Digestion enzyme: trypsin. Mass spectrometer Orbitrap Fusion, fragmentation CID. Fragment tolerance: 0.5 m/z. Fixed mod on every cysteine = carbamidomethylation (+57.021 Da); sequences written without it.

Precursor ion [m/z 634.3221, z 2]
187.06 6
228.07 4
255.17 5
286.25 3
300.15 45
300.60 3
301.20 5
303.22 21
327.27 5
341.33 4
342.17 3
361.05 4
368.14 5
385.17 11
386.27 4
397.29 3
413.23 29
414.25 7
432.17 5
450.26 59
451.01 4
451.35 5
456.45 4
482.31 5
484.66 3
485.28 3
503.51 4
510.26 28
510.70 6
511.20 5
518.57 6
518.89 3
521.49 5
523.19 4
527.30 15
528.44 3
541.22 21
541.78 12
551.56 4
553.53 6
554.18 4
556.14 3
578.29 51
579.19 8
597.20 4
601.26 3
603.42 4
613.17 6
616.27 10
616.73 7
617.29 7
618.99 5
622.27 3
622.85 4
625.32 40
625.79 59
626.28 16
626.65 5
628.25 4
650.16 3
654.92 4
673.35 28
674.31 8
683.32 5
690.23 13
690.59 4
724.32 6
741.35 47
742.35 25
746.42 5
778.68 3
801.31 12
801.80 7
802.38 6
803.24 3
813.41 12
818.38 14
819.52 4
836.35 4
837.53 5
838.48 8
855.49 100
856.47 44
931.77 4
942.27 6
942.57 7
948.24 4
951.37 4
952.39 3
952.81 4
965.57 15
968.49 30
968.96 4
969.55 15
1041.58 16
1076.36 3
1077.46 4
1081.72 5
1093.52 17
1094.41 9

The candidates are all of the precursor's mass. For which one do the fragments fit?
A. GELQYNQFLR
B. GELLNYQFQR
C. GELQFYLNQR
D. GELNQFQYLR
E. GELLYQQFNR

Option B. Ion matches (b and y): 7 for A, 17 for B, 9 for C, 11 for D and 9 for E.

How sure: secure, 99%
Interpreted peaks:
- y6, 855.49
- y3, 450.26
- prec-H2O++, 625.79
- y4, 578.29
- y5, 741.35
- b3, 300.15
- y6 13C, 856.47
- y7, 968.49
- b4, 413.23
- b6-NH3, 673.35
- b5-NH3, 510.26
- y5 13C, 742.35
- y8++, 541.22
- y2, 303.22
- b9, 1093.52
- b8, 965.57
- b5, 527.30
- b7, 818.38
- b6, 690.23
- b7-NH3, 801.31
- a4, 385.17
- b9 13C, 1094.41
- b6-NH3 13C, 674.31
- y4 13C, 579.19
- b4 13C, 414.25
- b2, 187.06
- y5-NH3, 724.32
- b7 13C, 819.52
- b5 13C, 528.44